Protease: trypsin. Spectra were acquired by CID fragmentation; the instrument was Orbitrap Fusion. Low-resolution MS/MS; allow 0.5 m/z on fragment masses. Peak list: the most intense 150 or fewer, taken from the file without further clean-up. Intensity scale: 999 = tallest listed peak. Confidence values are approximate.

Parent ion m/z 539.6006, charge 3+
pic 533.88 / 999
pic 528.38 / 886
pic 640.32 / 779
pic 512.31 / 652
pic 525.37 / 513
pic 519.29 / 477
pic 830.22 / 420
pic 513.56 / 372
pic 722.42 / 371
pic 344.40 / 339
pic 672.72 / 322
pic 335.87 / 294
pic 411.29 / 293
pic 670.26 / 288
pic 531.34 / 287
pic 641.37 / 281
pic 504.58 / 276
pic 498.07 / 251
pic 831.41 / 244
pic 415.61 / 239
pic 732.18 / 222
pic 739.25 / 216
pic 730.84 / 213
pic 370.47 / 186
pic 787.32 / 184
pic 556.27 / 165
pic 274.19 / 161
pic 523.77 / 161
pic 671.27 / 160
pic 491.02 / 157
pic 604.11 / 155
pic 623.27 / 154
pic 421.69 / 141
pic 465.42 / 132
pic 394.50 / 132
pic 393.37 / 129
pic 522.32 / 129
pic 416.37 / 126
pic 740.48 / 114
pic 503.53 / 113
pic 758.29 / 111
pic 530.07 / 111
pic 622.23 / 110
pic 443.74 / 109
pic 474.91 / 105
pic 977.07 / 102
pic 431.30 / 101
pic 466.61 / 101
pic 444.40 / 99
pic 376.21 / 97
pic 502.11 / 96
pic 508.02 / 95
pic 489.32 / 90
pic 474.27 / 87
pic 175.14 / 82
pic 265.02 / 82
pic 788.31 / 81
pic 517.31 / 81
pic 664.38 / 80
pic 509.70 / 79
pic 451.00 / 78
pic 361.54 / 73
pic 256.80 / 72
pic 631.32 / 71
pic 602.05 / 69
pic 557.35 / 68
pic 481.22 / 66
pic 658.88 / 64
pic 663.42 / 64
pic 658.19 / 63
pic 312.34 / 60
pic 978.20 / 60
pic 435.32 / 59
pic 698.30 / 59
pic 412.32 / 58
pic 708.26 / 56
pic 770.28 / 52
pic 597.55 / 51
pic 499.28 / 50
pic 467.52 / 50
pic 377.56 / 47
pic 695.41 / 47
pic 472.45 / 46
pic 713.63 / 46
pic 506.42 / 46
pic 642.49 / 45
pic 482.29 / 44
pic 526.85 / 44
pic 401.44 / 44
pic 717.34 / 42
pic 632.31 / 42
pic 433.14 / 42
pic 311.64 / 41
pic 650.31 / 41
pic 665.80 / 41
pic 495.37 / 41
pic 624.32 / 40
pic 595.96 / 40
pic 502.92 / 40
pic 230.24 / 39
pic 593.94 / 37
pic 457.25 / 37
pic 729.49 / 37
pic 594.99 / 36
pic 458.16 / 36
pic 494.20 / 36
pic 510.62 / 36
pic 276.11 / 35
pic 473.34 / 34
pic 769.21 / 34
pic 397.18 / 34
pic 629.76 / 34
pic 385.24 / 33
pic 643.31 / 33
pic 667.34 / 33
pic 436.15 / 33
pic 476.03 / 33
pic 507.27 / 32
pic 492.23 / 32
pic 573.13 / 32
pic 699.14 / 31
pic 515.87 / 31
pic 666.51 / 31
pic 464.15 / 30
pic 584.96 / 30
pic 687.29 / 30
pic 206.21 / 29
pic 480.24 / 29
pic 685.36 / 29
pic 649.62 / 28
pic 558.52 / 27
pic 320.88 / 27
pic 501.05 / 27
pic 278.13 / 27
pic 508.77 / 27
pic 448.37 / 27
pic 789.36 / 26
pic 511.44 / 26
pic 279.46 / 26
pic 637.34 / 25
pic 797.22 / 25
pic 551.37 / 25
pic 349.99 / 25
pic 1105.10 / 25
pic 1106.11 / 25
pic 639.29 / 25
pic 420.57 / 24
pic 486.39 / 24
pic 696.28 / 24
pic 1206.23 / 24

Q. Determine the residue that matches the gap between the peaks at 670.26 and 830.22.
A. The interval measures 159.96 and matches cysteine (C) with carbamidomethylation, residue mass 160.03.

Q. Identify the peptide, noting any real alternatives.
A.
* (+229.16)-YYNC(+57.02)FQTHVR (secure)

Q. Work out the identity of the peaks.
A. 175.14 y1 | 274.19 y2 | 393.37 b1 or y3-18 | 394.50 y6^2+ | 411.29 y3 | 412.32 y3 13C | 474.27 y7^2+ | 489.32 b5^2+ | 512.31 y4 | 528.38 a2 | 531.34 y8^2+ | 533.88 precursor-18^3+ | 556.27 b2 | 557.35 b2 13C | 640.32 y5 | 641.37 y5 13C | 670.26 b3 | 671.27 b3 13C | 672.72 b8^2+ | 787.32 y6 | 788.31 y6 13C | 830.22 b4 | 831.41 b4 13C

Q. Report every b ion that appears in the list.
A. b2, b3, b4, b5 and b8.

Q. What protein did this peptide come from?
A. Zinc finger protein 618 (ZNF618, Q5T7W0), residues 158 to 167.